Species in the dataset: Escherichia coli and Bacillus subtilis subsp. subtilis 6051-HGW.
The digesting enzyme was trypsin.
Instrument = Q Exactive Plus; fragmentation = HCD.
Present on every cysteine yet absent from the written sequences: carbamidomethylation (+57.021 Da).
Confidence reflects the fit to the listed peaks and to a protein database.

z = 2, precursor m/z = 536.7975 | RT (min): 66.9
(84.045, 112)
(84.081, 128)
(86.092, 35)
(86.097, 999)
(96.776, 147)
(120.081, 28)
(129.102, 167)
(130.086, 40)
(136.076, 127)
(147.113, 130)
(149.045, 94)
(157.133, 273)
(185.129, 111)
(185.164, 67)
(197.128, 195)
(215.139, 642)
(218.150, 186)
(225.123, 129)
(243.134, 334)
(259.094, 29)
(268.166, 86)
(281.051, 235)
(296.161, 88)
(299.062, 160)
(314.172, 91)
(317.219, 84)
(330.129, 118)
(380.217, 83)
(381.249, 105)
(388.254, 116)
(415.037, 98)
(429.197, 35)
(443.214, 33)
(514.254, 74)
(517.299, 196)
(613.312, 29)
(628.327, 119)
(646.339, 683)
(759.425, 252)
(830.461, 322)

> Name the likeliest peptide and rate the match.
ELAIEEAVAK 99%

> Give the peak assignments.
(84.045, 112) [immonium E-H2O]
(84.081, 128) [immonium K-NH3]
(86.092, 35) [?]
(86.097, 999) [immonium L/I]
(96.776, 147) [?]
(120.081, 28) [?]
(129.102, 167) [y1-H2O]
(130.086, 40) [y1-NH3]
(136.076, 127) [?]
(147.113, 130) [y1]
(149.045, 94) [?]
(157.133, 273) [internal LA-CO]
(185.129, 111) [internal LA]
(185.164, 67) [?]
(197.128, 195) [?]
(215.139, 642) [a2]
(218.150, 186) [y2]
(225.123, 129) [b2-H2O]
(243.134, 334) [b2]
(259.094, 29) [internal EE]
(268.166, 86) [?]
(281.051, 235) [?]
(296.161, 88) [b3-H2O]
(299.062, 160) [?]
(314.172, 91) [b3]
(317.219, 84) [y3]
(330.129, 118) [internal EEA]
(380.217, 83) [y7^2]
(381.249, 105) [?]
(388.254, 116) [y4]
(415.037, 98) [?]
(429.197, 35) [internal EEAV]
(443.214, 33) [internal AIEE]
(514.254, 74) [?]
(517.299, 196) [y5]
(613.312, 29) [?]
(628.327, 119) [y6-H2O]
(646.339, 683) [y6]
(759.425, 252) [y7]
(830.461, 322) [y8]

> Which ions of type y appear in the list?
y1, y2, y3, y4, y5, y6, y7 and y8.